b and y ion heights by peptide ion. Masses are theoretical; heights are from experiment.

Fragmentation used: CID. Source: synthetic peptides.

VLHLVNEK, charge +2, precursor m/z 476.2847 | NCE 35
1) 213.160 | 3 <b(2)>
2) 245.137 | 2 <y(4)++>
3) 350.219 | 12 <b(3)>
4) 370.208 | 100 <y(6)++>
5) 390.198 | 3 <y(3)>
6) 403.232 | 2 <b(7)++>
7) 426.751 | 14 <y(7)++>
8) 463.303 | 5 <b(4)>
9) 489.267 | 9 <y(4)>
10) 562.371 | 2 <b(5)>
11) 602.351 | 16 <y(5)>
12) 676.414 | 1 <b(6)>
13) 739.410 | 17 <y(6)>
14) 805.457 | 2 <b(7)>

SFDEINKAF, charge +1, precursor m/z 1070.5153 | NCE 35
1) 350.135 | 2 <b(3)>
2) 479.177 | 11 <b(4)>
3) 592.345 | 11 <y(5)>
4) 706.304 | 8 <b(6)>
5) 721.388 | 8 <y(6)>
6) 834.399 | 16 <b(7)>
7) 836.415 | 4 <y(7)>
8) 905.436 | 100 <b(8)>

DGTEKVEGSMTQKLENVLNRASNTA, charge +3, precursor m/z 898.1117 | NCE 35
1) 367.183 | 5 <y(7)++>
2) 392.178 | 2 <y(4)>
3) 403.146 | 7 <b(4)>
4) 463.215 | 5 <y(5)>
5) 530.281 | 5 <y(10)++>
6) 531.241 | 7 <b(5)>
7) 568.250 | 7 <b(11)++>
8) 594.802 | 33 <y(11)++>
9) 619.316 | 21 <y(6)>
10) 630.309 | 26 <b(6)>
11) 632.280 | 7 <b(12)++>
12) 651.344 | 5 <y(12)++>
13) 696.327 | 16 <b(13)++>
14) 715.392 | 19 <y(13)++>
15) 733.359 | 47 <y(7)>
16) 752.869 | 28 <b(14)++>
17) 759.352 | 37 <b(7)>
18) 779.421 | 21 <y(14)++>
19) 816.373 | 12 <b(8)>
20) 817.391 | 47 <b(15)++>
21) 829.945 | 51 <y(15)++>
22) 846.443 | 100 <y(8)>
23) 874.412 | 44 <b(16)++>
24) 903.405 | 5 <b(9)>
25) 923.946 | 16 <b(17)++>
26) 938.981 | 14 <y(17)++>
27) 945.511 | 26 <y(9)>
28) 967.492 | 37 <y(18)++>
29) 980.488 | 14 <b(18)++>
30) 1032.013 | 63 <y(19)++>
31) 1034.446 | 16 <b(10)>
32) 1037.510 | 26 <b(19)++>
33) 1059.554 | 53 <y(10)>
34) 1081.547 | 91 <y(20)++>
35) 1115.560 | 40 <b(20)++>
36) 1135.494 | 16 <b(11)>
37) 1145.595 | 35 <y(21)++>
38) 1151.079 | 42 <b(21)++>
39) 1188.597 | 56 <y(11)>
40) 1194.595 | 42 <b(22)++>
41) 1210.116 | 9 <y(22)++>
42) 1251.616 | 21 <b(23)++>
43) 1260.640 | 5 <y(23)++>
44) 1263.552 | 16 <b(12)>
45) 1301.681 | 35 <y(12)>
46) 1391.647 | 7 <b(13)>
47) 1429.776 | 7 <y(13)>
48) 1504.731 | 2 <b(14)>

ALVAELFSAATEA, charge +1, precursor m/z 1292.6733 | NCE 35
1) 696.320 | 3 <y(7)>
2) 744.429 | 14 <b(7)>
3) 809.404 | 8 <y(8)>
4) 831.461 | 11 <b(8)>
5) 902.498 | 44 <b(9)>
6) 973.535 | 100 <b(10)>
7) 1074.583 | 56 <b(11)>
8) 1203.626 | 89 <b(12)>

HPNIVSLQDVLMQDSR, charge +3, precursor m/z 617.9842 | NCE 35
1) 235.119 | 2 <b(2)>
2) 262.151 | 10 <y(2)>
3) 318.642 | 5 <y(5)++>
4) 375.184 | 8 <y(6)++>
5) 377.178 | 16 <y(3)>
6) 381.219 | 3 <b(7)++>
7) 424.718 | 3 <y(7)++>
8) 445.248 | 5 <b(8)++>
9) 462.246 | 2 <b(4)>
10) 482.232 | 3 <y(8)++>
11) 502.762 | 18 <b(9)++>
12) 505.237 | 38 <y(4)>
13) 546.261 | 5 <y(9)++>
14) 552.296 | 100 <b(10)++>
15) 561.314 | 12 <b(5)>
16) 602.803 | 3 <y(10)++>
17) 608.838 | 91 <b(11)++>
18) 636.277 | 73 <y(5)>
19) 648.346 | 5 <b(6)>
20) 674.358 | 46 <b(12)++>
21) 738.387 | 18 <b(13)++>
22) 749.361 | 54 <y(6)>
23) 761.430 | 6 <b(7)>
24) 795.901 | 7 <b(14)++>
25) 809.417 | 1 <y(14)++>
26) 839.417 | 12 <b(15)++>
27) 848.429 | 5 <y(7)>
28) 889.489 | 6 <b(8)>
29) 963.456 | 8 <y(8)>
30) 1004.516 | 16 <b(9)>
31) 1091.515 | 1 <y(9)>
32) 1103.584 | 11 <b(10)>
33) 1216.668 | 4 <b(11)>

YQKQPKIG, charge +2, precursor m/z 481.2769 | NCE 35
1) 189.123 | 13 <y(2)>
2) 274.645 | 24 <b(4)++>
3) 292.129 | 65 <b(2)>
4) 317.218 | 4 <y(3)>
5) 335.716 | 11 <y(6)++>
6) 387.219 | 21 <b(6)++>
7) 399.745 | 12 <y(7)++>
8) 414.271 | 50 <y(4)>
9) 420.224 | 8 <b(3)>
10) 443.761 | 100 <b(7)++>
11) 542.330 | 13 <y(5)>
12) 548.283 | 46 <b(4)>
13) 645.336 | 1 <b(5)>
14) 670.425 | 100 <y(6)>
15) 773.430 | 17 <b(6)>
16) 798.483 | 4 <y(7)>

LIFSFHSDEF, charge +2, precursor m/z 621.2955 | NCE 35
1) 227.175 | 17 <b(2)>
2) 295.129 | 2 <y(2)>
3) 373.205 | 1 <b(6)++>
4) 374.244 | 5 <b(3)>
5) 391.161 | 3 <y(6)++>
6) 416.721 | 2 <b(7)++>
7) 461.276 | 3 <b(4)>
8) 474.235 | 3 <b(8)++>
9) 497.188 | 7 <y(4)>
10) 508.211 | 29 <y(8)++>
11) 538.756 | 15 <b(9)++>
12) 564.753 | 5 <y(9)++>
13) 608.344 | 3 <b(5)>
14) 634.247 | 3 <y(5)>
15) 745.403 | 5 <b(6)>
16) 781.315 | 7 <y(6)>
17) 832.435 | 2 <b(7)>
18) 868.347 | 21 <y(7)>
19) 947.462 | 8 <b(8)>
20) 1015.416 | 100 <y(8)>
21) 1076.505 | 31 <b(9)>
22) 1128.500 | 2 <y(9)>

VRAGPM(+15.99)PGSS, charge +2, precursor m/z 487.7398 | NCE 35
1) 193.082 | 2 <y(2)>
2) 256.177 | 8 <b(2)>
3) 327.214 | 4 <b(3)>
4) 347.156 | 78 <y(4)>
5) 363.192 | 1 <b(7)++>
6) 384.235 | 4 <b(4)>
7) 391.703 | 23 <b(8)++>
8) 435.219 | 92 <b(9)++>
9) 438.206 | 10 <y(9)++>
10) 481.288 | 16 <b(5)>
11) 591.244 | 3 <y(6)>
12) 628.324 | 100 <b(6)>
13) 648.266 | 5 <y(7)>
14) 719.303 | 21 <y(8)>
15) 782.398 | 10 <b(8)>
16) 869.430 | 3 <b(9)>

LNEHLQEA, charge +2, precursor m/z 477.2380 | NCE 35
1) 219.098 | 11 <y(2)>
2) 228.134 | 4 <b(2)>
3) 347.156 | 5 <y(3)>
4) 357.177 | 2 <b(3)>
5) 368.193 | 7 <b(6)++>
6) 420.696 | 3 <y(7)++>
7) 432.714 | 100 <b(7)++>
8) 460.240 | 17 <y(4)>
9) 494.236 | 5 <b(4)>
10) 597.299 | 2 <y(5)>
11) 607.320 | 10 <b(5)>
12) 726.342 | 7 <y(6)>
13) 735.378 | 59 <b(6)>
14) 840.385 | 4 <y(7)>
15) 864.421 | 6 <b(7)>